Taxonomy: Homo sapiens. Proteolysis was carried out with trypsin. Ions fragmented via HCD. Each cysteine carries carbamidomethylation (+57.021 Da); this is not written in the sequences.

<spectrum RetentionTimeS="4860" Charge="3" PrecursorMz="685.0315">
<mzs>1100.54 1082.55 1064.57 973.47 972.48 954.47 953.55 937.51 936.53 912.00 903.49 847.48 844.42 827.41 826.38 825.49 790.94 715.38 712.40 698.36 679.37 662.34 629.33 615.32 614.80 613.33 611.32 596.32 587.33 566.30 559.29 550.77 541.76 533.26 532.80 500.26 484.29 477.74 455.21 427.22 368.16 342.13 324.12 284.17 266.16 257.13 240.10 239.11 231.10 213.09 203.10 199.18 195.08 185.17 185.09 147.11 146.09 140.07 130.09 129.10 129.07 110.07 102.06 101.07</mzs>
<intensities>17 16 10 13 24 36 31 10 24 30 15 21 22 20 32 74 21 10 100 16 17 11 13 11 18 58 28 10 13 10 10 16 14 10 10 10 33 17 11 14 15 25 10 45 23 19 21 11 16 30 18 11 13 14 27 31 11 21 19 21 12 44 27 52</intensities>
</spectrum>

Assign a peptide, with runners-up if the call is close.
ETEIRSQQQQLVESLHK
Conf.: very high

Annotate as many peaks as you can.
101.07 imm Q; 102.06 a1; 110.07 imm H; 129.10 y1-H2O; 130.09 y1-NH3; 147.11 y1; 203.10 a2; 213.09 b2-H2O; 231.10 b2; 257.13 int(QQ); 266.16 y2-H2O; 284.17 y2; 342.13 b3-H2O; 455.21 b4-H2O; 477.74 b8-H2O++; 484.29 y4; 500.26 int(RSQQ); 532.80 y9-NH3++; 541.76 b9-H2O++; 550.77 b9++; 611.32 b5-H2O; 613.33 y5; 614.80 b10++; 629.33 b5; 662.34 b11-H2O++; 698.36 b6-H2O; 712.40 y6; 790.94 y13++; 825.49 y7; 844.42 b7; 847.48 y14++; 912.00 y15++; 936.53 y8-NH3; 953.55 y8; 954.47 b8-H2O; 972.48 b8; 1100.54 b9

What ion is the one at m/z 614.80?
The identity of the m/z 614.80 peak is b10++: the first 10 residues (ETEIRSQQQQ), charge 2+.

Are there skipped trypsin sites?
1, C-terminal to R5.

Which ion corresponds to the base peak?
The ion at m/z 712.40 is y6, corresponding to the last 6 residues (VESLHK), charge 1+.